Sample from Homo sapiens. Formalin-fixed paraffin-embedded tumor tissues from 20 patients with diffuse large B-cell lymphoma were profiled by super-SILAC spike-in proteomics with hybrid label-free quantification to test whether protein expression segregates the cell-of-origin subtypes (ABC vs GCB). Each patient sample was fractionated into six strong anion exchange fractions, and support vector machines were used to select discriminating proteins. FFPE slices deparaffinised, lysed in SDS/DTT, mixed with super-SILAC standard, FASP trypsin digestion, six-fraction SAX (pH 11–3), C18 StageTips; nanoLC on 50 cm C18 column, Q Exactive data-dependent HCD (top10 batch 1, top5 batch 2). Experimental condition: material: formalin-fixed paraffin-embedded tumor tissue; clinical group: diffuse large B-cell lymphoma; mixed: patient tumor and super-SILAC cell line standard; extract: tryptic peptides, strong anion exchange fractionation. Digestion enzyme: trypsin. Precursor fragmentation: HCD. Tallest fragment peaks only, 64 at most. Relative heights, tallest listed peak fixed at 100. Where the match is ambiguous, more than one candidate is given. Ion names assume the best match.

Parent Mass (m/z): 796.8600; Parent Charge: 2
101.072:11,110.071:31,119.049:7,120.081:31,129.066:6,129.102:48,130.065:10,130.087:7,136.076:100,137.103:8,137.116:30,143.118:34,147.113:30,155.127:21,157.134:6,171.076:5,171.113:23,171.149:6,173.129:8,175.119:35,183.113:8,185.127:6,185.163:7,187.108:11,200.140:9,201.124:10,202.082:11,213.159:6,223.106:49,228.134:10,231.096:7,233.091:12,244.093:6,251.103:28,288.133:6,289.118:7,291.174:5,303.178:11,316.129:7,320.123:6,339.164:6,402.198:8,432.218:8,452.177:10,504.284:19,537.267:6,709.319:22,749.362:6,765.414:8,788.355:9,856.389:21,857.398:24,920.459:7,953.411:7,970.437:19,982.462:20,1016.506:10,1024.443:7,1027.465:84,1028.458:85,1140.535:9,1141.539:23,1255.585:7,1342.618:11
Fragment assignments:
175.119 y1
303.178 y2
432.218 y3
709.319 y5
856.389 y6
970.437 y7
1027.465 y8
1140.535 y9
251.103 b2
452.177 b4
953.411 y7-NH3
233.091 b2-H2O
320.123 b3-H2O
223.106 a2
143.118 internal LG-CO
171.113 internal LG
200.140 internal NL-CO
202.082 internal SN
228.134 internal NL
402.198 internal SSNL
101.072 imm Q
120.081 imm F
136.076 imm Y
857.398 y6 isotope
1141.539 y9 isotope
Call: YSSNLGNFNYEQR with an M+1 precursor
Certainty: moderate
Also possible: YSSN(+0.98)LGNFNYEQR (very weak)
The 1 Da shift has two readings: isotope or deamidation.
Protein: Apoptosis inhibitor 5 (API5, Q9BZZ5); Position in protein: 488-500; Organism: Homo sapiens